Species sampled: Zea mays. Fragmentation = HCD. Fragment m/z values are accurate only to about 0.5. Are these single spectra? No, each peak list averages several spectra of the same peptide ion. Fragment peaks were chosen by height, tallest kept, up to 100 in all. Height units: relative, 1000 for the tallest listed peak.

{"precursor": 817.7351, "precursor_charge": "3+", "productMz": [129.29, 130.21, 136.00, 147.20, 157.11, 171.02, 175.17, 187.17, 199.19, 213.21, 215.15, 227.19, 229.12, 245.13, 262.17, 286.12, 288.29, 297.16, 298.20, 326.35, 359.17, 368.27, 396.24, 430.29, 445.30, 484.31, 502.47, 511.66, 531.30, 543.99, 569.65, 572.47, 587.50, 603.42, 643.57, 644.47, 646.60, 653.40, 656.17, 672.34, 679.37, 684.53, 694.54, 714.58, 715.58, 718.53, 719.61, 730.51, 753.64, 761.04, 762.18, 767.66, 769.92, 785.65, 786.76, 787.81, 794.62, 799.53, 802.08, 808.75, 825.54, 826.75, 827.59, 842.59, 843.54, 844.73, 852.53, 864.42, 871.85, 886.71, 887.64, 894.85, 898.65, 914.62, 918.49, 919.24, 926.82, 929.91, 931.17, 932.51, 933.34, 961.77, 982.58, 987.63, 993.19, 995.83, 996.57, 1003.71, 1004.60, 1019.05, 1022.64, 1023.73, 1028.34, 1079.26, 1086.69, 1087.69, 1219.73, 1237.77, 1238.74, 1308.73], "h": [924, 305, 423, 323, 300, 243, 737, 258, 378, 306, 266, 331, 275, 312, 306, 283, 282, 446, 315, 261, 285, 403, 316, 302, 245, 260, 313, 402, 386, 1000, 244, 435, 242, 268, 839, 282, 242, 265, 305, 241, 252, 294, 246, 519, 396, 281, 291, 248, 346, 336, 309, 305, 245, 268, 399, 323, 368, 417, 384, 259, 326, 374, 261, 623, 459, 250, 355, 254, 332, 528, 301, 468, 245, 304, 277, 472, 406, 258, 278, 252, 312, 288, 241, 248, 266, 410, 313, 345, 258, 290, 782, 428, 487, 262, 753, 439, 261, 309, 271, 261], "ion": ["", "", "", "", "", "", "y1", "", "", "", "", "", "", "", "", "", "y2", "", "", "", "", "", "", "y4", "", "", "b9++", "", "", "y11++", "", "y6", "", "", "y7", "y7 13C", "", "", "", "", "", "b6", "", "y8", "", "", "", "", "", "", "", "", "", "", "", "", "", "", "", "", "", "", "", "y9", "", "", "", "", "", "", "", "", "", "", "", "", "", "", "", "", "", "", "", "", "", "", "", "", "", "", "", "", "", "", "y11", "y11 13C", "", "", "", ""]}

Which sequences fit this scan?
QAHSFLTFATC[Carbamidomethyl]TPM[Oxidation]QAAAAAALR
Reliability: 99%

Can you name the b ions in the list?
b6 and b9.

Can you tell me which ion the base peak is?
m/z 543.99 is due to y11++, that is, the last 11 residues (PMQAAAAAALR), charge 2+.

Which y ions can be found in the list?
y1, y2, y4, y6, y7, y8, y9 and y11.

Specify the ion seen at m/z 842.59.
The ion y9 gives the peak at m/z 842.59; it corresponds to the last 9 residues (QAAAAAALR), charge 1+.